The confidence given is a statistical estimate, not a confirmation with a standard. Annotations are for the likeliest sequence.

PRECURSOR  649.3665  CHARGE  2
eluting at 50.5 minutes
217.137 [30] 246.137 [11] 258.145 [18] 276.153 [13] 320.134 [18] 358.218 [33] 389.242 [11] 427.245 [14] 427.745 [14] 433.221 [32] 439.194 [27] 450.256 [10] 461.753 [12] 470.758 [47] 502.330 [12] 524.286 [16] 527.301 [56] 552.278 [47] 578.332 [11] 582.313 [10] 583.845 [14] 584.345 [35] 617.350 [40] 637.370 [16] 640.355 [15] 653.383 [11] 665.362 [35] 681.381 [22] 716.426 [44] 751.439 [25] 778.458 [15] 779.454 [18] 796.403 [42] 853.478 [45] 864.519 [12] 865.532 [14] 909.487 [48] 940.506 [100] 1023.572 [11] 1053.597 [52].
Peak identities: 276.15 (y2); 389.24 (y3); 502.33 (y4); 617.35 (y5); 716.43 (y6); 853.48 (y7); 427.25 (y7^2); 940.51 (y8); 470.76 (y8^2); 1053.60 (y9); 527.30 (y9^2); 583.85 (y10^2); 358.22 (b3); 582.31 (b5); 681.38 (b6); 796.40 (b7); 909.49 (b8); 258.15 (y2-H2O); 461.75 (y8-H2O^2); 217.14 (a2); 653.38 (a6); 640.36 (p-H2O^2); 439.19 (int SHVD); 427.75 (y7^2 iso1)
Candidates, best first:
- MLLSHVDLIEK (very high)
Modifications: none; Molecular formula: C58H100N14O17S; Calculated monoisotopic mass: 1296.7112 Da; Share of listed intensity explained: 69%; Backbone bonds with an ion: 9 of 10; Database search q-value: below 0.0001; Residues whose order the peaks leave open: E10-K11

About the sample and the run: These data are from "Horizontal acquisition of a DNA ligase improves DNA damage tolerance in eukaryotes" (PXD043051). The analysed material came from Adineta vaga. Recorded for this sample: material: whole animal soluble protein extract. Digestion protease: trypsin. Instrument used: timsTOF Pro.